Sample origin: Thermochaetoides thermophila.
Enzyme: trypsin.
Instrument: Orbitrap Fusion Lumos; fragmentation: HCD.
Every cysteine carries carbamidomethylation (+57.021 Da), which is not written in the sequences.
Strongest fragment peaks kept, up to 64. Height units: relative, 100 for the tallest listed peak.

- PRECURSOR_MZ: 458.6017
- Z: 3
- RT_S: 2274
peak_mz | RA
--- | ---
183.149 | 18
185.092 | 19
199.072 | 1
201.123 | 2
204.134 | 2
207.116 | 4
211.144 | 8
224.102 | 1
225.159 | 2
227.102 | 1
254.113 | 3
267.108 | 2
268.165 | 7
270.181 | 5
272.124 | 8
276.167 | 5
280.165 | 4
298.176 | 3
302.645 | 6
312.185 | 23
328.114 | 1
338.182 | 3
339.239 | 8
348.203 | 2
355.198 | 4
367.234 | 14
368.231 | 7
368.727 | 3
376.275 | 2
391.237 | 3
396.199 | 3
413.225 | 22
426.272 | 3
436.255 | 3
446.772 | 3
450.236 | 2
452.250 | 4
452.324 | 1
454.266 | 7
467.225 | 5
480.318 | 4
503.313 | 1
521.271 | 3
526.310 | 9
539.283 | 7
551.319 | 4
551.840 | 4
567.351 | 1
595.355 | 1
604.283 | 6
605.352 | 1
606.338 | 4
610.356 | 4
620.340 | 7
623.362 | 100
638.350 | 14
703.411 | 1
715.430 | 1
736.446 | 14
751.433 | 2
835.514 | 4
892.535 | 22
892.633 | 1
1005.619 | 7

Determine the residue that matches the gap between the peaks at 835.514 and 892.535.
Peak-to-peak difference 57.021; matches glycine (G), residue mass 57.021.

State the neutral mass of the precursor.
1372.783 Da, the result of (m/z minus 1.00728) times 3.

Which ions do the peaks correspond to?
276.167 (y2), 413.225 (y3), 207.116 (y3++), 526.310 (y4), 623.362 (y5), 312.185 (y5++), 736.446 (y6), 368.727 (y6++), 835.514 (y7), 892.535 (y8), 446.772 (y8++), 1005.619 (y9), 503.313 (y9++), 551.840 (y10++), 368.231 (y10+++), 595.355 (y11++), 185.092 (b2), 272.124 (b3), 539.283 (b6), 638.350 (b7), 751.433 (b8), 396.199 (y3-NH3), 605.352 (y5-H2O), 606.338 (y5-NH3), 254.113 (b3-H2O), 521.271 (b6-H2O), 620.340 (b7-H2O), 610.356 (a7), 183.149 (internal-PL-CO), 211.144 (internal-PL), 268.165 (internal-PLG), 270.181 (internal-LGV), 280.165 (internal-SPL-H2O), 298.176 (internal-SPL), 348.203 (internal-PIH), 355.198 (internal-SPLG), 367.234 (internal-PLGV), 452.250 (internal-PSPLG), 480.318 (internal-PLGVI), 551.319 (internal-PSPLGV)

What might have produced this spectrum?
  SPSPLGVIPIHTR, very strong